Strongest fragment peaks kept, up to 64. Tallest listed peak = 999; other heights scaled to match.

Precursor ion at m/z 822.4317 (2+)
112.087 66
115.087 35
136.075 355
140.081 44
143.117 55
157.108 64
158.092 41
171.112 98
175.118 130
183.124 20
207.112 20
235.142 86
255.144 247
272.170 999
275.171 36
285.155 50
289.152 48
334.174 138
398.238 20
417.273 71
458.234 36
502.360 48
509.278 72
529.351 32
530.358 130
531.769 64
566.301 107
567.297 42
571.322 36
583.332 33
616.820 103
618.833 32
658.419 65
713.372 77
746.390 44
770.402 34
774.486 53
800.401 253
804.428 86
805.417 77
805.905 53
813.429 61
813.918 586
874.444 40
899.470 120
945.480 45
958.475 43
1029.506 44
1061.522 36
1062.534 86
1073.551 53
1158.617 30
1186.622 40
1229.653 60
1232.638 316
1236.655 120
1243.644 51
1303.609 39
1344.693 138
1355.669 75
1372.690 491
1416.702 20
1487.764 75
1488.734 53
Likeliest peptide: RALNQYQAQLGEPR
Assignment confidence: 0.99
PTMs: none; Formula: C70H114N24O22; Theoretical neutral mass: 1642.8540 Da; Matched intensity: 61%; Protein: Prolyl 3-hydroxylase 3 (P3H3, Q8IVL6); Neutral mass: 1642.849 Da; Order taken from the database: N4-Q5
Interpreted peaks:
112.087 66 immonium R-NH3
115.087 35 none
136.075 355 immonium Y
140.081 44 none
143.117 55 int(LG-CO)
157.108 64 y1-H2O+
158.092 41 y1-NH3+
171.112 98 int(LG)
175.118 130 y1+
183.124 20 none
207.112 20 none
235.142 86 none
255.144 247 y2-NH3+
272.170 999 y2+
275.171 36 none
285.155 50 none
289.152 48 none
334.174 138 none
398.238 20 none
417.273 71 none
458.234 36 y4+
502.360 48 none
509.278 72 none
529.351 32 none
530.358 130 none
531.769 64 none
566.301 107 b5-NH3+
567.297 42 none
571.322 36 y5+
583.332 33 b5+
616.820 103 none
618.833 32 none
658.419 65 none
713.372 77 none
746.390 44 b6+
770.402 34 y7+
774.486 53 none
800.401 253 none
804.428 86 none
805.417 77 none
805.905 53 none
813.429 61 parent-H2O++
813.918 586 parent-NH3++
874.444 40 b7+
899.470 120 none
945.480 45 b8+
958.475 43 none
1029.506 44 none
1061.522 36 y9+
1062.534 86 none
1073.551 53 b9+
1158.617 30 none
1186.622 40 b10+
1229.653 60 none
1232.638 316 none
1236.655 120 none
1243.644 51 b11+
1303.609 39 y11+
1344.693 138 a12+
1355.669 75 b12-NH3+
1372.690 491 b12+
1416.702 20 y12+
1487.764 75 y13+
1488.734 53 none

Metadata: Source species: Homo sapiens. Sample conditions: material: cultured cells; method: SILAC triplex (light, medium, heavy), Q Exactive HCD DDA; mixed cell types: embryonic stem cells, embryonic stem cell-derived MSC, bone marrow-derived MSC; extract: nuclear protein fraction; fraction: 12. Protease: trypsin. Fragmentation: HCD.